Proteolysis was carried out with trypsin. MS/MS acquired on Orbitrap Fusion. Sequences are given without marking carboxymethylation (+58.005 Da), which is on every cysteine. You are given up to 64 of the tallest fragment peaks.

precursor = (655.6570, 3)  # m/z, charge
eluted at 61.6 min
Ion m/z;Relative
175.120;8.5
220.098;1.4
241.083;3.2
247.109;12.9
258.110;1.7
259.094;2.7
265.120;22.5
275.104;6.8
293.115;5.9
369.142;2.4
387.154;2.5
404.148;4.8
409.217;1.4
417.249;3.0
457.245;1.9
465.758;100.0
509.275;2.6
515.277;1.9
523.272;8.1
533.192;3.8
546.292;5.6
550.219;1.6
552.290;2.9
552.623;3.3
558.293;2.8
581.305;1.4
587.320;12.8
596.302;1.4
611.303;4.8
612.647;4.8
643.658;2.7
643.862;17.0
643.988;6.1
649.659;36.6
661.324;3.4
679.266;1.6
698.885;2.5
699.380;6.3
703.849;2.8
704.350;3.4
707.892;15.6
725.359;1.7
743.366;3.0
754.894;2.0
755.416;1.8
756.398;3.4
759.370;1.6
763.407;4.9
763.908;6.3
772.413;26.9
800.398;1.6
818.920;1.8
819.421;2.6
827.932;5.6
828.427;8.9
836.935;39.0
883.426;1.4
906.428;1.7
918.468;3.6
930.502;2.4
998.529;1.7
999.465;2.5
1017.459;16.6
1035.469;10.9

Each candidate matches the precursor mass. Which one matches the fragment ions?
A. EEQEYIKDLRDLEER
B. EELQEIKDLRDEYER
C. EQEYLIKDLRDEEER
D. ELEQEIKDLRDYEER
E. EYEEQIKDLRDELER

E fits best. Matching the b and y ions to the spectrum gives 14 for A, 3 for B, 5 for C, 2 for D and 17 for E.

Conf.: confident, 99%
Fragment ions:
175.120,y1
241.083,internal EE-H2O
258.110,internal EQ
259.094,internal EE
265.120,a2
275.104,b2-H2O
293.115,b2
369.142,internal EEQ-H2O
387.154,internal EEQ
404.148,b3-H2O
409.217,y6 2+
417.249,y3
457.245,y7-NH3 2+
465.758,y7 2+
515.277,y12 3+
523.272,y8 2+
533.192,b4-H2O
546.292,y4
550.219,internal YEEQ
558.293,y13 3+
587.320,y9 2+
612.647,y14 3+
643.862,y10 2+
649.659,parent-H2O 3+
661.324,y5
679.266,b5
698.885,y11-H2O 2+
699.380,y11-NH3 2+
707.892,y11 2+
763.407,y12-H2O 2+
763.908,y12-H2O 2+ iso1
772.413,y12 2+
800.398,y6-NH3
827.932,y13-H2O 2+
828.427,y13-NH3 2+
836.935,y13 2+
918.468,y14 2+
930.502,y7
1017.459,b8-H2O
1035.469,b8